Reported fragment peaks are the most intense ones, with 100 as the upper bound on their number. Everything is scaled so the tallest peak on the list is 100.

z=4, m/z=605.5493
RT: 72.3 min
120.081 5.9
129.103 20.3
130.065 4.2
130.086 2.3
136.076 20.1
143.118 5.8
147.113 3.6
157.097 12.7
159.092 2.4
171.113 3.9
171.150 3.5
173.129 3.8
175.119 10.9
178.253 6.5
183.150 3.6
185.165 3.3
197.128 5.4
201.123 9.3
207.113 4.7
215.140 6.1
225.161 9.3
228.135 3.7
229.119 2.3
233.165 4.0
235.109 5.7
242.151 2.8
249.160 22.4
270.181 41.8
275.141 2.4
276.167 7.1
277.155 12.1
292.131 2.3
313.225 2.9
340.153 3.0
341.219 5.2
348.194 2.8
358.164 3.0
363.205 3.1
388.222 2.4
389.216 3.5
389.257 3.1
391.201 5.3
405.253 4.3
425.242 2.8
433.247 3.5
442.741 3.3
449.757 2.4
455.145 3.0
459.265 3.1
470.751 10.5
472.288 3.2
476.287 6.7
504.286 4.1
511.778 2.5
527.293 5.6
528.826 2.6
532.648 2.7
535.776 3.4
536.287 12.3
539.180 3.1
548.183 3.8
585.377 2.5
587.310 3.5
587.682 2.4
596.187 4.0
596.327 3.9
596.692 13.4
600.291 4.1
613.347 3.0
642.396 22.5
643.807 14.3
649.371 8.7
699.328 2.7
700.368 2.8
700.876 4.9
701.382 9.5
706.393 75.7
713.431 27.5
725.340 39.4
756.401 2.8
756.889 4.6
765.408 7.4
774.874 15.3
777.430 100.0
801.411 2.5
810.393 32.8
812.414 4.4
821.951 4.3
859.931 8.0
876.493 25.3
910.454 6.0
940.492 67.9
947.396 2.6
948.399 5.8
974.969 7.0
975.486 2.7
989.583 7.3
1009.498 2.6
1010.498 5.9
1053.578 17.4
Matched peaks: Imm-Y at 136.076; y(1) at 175.119; y(3)^2 at 207.113; a(2) at 215.140; y(2) at 276.167; b(3)-H2O at 340.153; b(3) at 358.164; y(7)^2 at 442.741; y(9)^2 at 535.776; y(5)-NH3 at 596.327; b(5) at 600.291; y(5) at 613.347; y(11)^2 at 643.807; y(12)^2 at 725.340; y(13)^2 at 774.874; y(14)^2 at 810.393; y(15)^2 at 859.931; y(16)^2 at 910.454; y(17)^2 at 974.969
Call: ELDIETVAVYSEADRDSLHTR (0.99)
PTMs: none | Formula: C102H163N29O39 | Precursor error: +0.7 ppm | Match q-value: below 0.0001 | Precursor neutral mass: 2418.168 Da | Order not fixed by the main ion series: E1-D3, S11-E12, A13-D14, R15-D16, S17-L18
Probably mixed in: GVLYAGLM(ox)LTR, 2+, precursor 605.34. Ions: b(2) at 157.097; b(3) at 270.181; b(4) at 433.247; b(5) at 504.286; y(4) at 536.287; y(5) at 649.371; y(6) at 706.393; y(7) at 777.430; y(8) at 940.492; y(9) at 1053.578

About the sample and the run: This sample is of Moorella thermoacetica ATCC 39073 origin. Sample conditions: strain: ATCC 39073. The protein sample was treated with trypsin for digestion. Instrument: Orbitrap Fusion Lumos; fragmentation: HCD.